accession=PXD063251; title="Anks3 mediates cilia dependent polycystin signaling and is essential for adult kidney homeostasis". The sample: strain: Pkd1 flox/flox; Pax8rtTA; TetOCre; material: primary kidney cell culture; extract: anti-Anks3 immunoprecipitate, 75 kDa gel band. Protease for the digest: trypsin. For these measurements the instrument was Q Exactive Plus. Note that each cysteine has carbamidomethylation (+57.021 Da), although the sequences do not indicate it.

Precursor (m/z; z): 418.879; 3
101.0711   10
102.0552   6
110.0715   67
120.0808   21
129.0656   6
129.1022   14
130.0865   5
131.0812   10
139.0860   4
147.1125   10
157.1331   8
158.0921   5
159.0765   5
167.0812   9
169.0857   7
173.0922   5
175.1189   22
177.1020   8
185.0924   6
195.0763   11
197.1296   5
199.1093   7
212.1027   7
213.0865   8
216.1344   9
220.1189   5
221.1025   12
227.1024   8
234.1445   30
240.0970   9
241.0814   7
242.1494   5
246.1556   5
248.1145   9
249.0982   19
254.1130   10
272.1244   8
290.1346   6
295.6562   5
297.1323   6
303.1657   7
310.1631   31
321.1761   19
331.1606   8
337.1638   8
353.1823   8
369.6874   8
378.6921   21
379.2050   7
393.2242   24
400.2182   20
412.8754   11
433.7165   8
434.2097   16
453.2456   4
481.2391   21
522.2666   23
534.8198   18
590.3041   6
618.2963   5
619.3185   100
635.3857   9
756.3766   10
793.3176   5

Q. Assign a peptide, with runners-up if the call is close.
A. QELQHPEFAR (confident)

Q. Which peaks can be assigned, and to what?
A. 101.0711 -> a1; 102.0552 -> E immonium; 110.0715 -> H immonium; 120.0808 -> F immonium; 158.0921 -> y1-NH3; 175.1189 -> y1; 199.1093 -> int. PE-CO; 227.1024 -> int. PE; 240.0970 -> b2-H2O; 241.0814 -> b2-NH3; 242.1494 -> int. LQ; 246.1556 -> y2; 310.1631 -> y5^2; 353.1823 -> b3-H2O; 369.6874 -> y6-H2O^2; 378.6921 -> y6^2; 393.2242 -> y3; 412.8754 -> precursor-H2O^3; 433.7165 -> y7-H2O^2; 434.2097 -> y7-NH3^2; 481.2391 -> b4-H2O; 522.2666 -> y4; 618.2963 -> b5-H2O; 619.3185 -> y5; 756.3766 -> y6